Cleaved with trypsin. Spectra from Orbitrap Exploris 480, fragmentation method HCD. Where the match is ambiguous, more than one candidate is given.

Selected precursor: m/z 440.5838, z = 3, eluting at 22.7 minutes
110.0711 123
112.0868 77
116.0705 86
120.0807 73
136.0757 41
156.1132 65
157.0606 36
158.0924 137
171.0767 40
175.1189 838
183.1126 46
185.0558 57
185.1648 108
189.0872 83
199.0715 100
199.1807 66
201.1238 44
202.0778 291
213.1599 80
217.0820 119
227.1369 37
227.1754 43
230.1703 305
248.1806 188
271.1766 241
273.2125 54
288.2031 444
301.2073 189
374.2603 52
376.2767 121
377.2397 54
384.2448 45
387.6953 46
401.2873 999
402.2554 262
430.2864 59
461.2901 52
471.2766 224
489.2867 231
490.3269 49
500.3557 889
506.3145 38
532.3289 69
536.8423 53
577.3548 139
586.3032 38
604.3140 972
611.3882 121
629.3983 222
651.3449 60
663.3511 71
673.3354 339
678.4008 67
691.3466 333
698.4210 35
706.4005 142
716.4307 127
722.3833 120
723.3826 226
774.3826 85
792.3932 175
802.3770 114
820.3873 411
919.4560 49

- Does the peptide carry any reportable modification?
  Yes. Mods: a TMT 6/10/11-plex tag on the N-terminus.

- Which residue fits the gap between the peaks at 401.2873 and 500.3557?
  The spacing of 99.0684 matches valine (V), whose residue mass is 99.0684.

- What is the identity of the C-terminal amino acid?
  That is arginine (R).

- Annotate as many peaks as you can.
  y3 at 401.2873; b4 at 604.3140; y4 at 500.3557; y1 at 175.1189; y2 at 288.2031; b6 at 820.3873; b5-H2O at 673.3354; b5 at 691.3466; tag ion at 230.1703; b2 at 402.2554; y2-NH3 at 271.1766; b3 at 489.2867; b3-H2O at 471.2766; y5 at 629.3983; b1 at 301.2073; a6 at 792.3932; y1-NH3 at 158.0924; y6 at 716.4307; y5-H2O at 611.3882; int(SE) at 217.0820; b6-H2O at 802.3770; int(VI-CO) at 185.1648; int(SE-H2O) at 199.0715; int(TS) at 189.0872; int(VI) at 213.1599; Imm-R-NH3 at 112.0868; a5 at 663.3511; int(IL-CO) at 199.1807; a1 at 273.2125; a2 at 374.2603; a3 at 461.2901; b7 at 919.4560; b2-H2O at 384.2448; int(IL) at 227.1754; int(TS-H2O) at 171.0767; b4-H2O at 586.3032; y6-H2O at 698.4210

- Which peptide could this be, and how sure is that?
  (+229.16)-ATSDSEVILR (99%)